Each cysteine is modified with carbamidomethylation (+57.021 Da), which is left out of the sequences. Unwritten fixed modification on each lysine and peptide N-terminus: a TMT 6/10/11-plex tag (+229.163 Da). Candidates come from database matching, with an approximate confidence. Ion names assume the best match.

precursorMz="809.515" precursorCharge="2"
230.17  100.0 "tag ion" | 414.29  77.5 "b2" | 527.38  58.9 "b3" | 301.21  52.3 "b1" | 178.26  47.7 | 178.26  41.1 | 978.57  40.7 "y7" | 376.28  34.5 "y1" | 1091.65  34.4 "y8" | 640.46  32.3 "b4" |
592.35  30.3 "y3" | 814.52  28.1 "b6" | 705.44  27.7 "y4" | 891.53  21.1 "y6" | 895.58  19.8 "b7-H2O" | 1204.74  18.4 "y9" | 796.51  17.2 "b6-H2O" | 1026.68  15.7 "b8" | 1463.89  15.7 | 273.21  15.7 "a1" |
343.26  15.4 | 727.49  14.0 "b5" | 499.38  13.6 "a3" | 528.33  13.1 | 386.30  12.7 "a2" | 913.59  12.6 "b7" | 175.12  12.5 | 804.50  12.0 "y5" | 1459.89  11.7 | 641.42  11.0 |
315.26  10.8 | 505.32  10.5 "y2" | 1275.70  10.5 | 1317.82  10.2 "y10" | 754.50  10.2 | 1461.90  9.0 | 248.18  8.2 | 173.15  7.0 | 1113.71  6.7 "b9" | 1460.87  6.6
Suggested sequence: ALLLSSVLSEK [99%]
Modifications: only the fixed ones | Chemical formula: C68[13C]8H134N14[15N]2O21 | Intensity explained: 76% | Cleavages seen: 10 of 10 | Neutral mass: 1617.015 Da
Further peaks fit a co-eluting peptide: LANILFTQELAR, 2+, precursor 809.48. Ions: 175.12 y1, 528.33 b3, 641.42 b4, 754.50 b5, 1275.70 y11

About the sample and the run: Organism: Cricetulus griseus. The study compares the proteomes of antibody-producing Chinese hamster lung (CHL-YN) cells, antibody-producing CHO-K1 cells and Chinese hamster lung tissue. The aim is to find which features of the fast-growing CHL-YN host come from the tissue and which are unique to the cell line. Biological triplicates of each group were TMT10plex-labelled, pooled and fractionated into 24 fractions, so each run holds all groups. Proteolytic enzyme: trypsin. The instrument in this experiment was Orbitrap Fusion Lumos; ions were fragmented by HCD.